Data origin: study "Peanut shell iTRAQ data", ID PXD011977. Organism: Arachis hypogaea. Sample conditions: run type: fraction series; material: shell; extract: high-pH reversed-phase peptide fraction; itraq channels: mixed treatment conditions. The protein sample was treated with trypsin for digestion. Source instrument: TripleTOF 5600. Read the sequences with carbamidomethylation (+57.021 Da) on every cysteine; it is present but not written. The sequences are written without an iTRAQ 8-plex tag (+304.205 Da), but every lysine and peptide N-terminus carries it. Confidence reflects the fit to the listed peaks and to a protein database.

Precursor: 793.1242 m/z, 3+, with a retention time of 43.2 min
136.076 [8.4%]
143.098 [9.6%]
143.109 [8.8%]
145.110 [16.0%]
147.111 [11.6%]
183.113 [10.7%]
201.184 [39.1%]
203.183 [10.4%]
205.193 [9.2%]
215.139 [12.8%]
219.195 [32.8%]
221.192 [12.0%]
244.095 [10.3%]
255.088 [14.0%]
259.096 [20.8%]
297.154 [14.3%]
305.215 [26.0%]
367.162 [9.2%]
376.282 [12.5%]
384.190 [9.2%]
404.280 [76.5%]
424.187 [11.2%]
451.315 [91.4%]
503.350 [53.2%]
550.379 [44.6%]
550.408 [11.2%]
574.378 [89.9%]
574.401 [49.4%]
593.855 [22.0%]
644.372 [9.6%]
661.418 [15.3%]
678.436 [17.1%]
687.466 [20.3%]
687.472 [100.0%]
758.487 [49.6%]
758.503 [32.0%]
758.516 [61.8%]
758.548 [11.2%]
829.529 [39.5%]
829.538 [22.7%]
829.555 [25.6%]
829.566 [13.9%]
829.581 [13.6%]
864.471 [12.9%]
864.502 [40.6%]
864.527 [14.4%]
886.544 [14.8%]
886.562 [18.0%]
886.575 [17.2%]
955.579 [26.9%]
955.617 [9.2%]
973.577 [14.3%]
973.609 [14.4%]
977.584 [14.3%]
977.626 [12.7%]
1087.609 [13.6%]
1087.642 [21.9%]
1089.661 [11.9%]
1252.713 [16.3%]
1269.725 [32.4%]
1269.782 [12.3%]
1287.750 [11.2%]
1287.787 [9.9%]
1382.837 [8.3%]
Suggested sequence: VVALAAGSNVTLLADQVK
Probability correct: 99%
Close rivals: none in contention
Molecular formula: C92[13C]14H185N27[15N]2O31 | Error: -29.2 ppm | Explained intensity: 52% | Bonds covered: 15 of 17
Annotation:
136.076 [8.4%] ?
143.098 [9.6%] ?
143.109 [8.8%] ?
145.110 [16.0%] ?
147.111 [11.6%] ?
183.113 [10.7%] ?
201.184 [39.1%] ?
203.183 [10.4%] ?
205.193 [9.2%] ?
215.139 [12.8%] internal-TL
219.195 [32.8%] ?
221.192 [12.0%] ?
244.095 [10.3%] internal-DQ
255.088 [14.0%] ?
259.096 [20.8%] ?
297.154 [14.3%] ?
305.215 [26.0%] tag ion
367.162 [9.2%] ?
376.282 [12.5%] a1
384.190 [9.2%] ?
404.280 [76.5%] b1
424.187 [11.2%] ?
451.315 [91.4%] y1
503.350 [53.2%] b2
550.379 [44.6%] y2
550.408 [11.2%] ?
574.378 [89.9%] b3
574.401 [49.4%] ?
593.855 [22.0%] ?
644.372 [9.6%] ?
661.418 [15.3%] y3-NH3
678.436 [17.1%] y3
687.466 [20.3%] ?
687.472 [100.0%] b4
758.487 [49.6%] ?
758.503 [32.0%] b5
758.516 [61.8%] ?
758.548 [11.2%] ?
829.529 [39.5%] ?
829.538 [22.7%] b6
829.555 [25.6%] ?
829.566 [13.9%] ?
829.581 [13.6%] ?
864.471 [12.9%] ?
864.502 [40.6%] y5
864.527 [14.4%] ?
886.544 [14.8%] ?
886.562 [18.0%] b7
886.575 [17.2%] ?
955.579 [26.9%] b8-H2O
955.617 [9.2%] ?
973.577 [14.3%] ?
973.609 [14.4%] b8
977.584 [14.3%] y6
977.626 [12.7%] ?
1087.609 [13.6%] ?
1087.642 [21.9%] b9
1089.661 [11.9%] ?
1252.713 [16.3%] ?
1269.725 [32.4%] b11-H2O
1269.782 [12.3%] ?
1287.750 [11.2%] b11
1287.787 [9.9%] ?
1382.837 [8.3%] b12-H2O